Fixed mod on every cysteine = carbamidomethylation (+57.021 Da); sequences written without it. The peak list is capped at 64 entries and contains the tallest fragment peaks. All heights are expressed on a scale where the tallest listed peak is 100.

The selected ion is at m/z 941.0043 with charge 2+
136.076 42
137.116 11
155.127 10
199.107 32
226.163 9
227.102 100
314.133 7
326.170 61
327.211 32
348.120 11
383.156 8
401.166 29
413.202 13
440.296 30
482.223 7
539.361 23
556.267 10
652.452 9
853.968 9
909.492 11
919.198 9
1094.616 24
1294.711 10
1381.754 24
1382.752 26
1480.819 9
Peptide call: SSPEVSSINQEALVLTAK[+8.0142]
Probability correct: 0.99
Not ruled out: none in contention
Mods: a heavy SILAC label on K18
Formula: C74[13C]6H137N19[15N]2O30
Theoretical neutral mass: 1879.9982 Da
Bond coverage: 10 of 17
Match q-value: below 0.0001
From protein: Chromatin accessibility complex protein 1 (CHRAC1, Q9NRG0)
Protein's organism: Homo sapiens
Annotation: y1 (155.127) | y2 (226.163) | y3 (327.211) | y4 (440.296) | y5 (539.361) | y6 (652.452) | y10 (1094.616) | y13 (1381.754) | y14 (1480.819) | y16 2+ (853.968) | b4 (401.166) | y1-H2O (137.116) | b4-H2O (383.156) | b5-H2O (482.223) | int. SPE (314.133) | int. PEV (326.170) | int. SPEV (413.202) | y13 isotope (1382.752)

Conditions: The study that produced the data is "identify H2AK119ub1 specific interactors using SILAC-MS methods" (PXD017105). Derived from Homo sapiens. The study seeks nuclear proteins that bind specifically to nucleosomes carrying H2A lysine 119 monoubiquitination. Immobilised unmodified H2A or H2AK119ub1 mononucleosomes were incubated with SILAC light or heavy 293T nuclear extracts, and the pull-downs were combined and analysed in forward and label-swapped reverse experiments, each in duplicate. Recorded for this sample: strain: HEK293T; material: nuclear extract pull-down; extract: mononucleosome pull-down, in-gel digest; bait: H2AK119ub1 mononucleosome and unmodified H2A mononucleosome mixed. The digest was prepared with trypsin. Acquisition details: instrument Q Exactive, fragmentation HCD.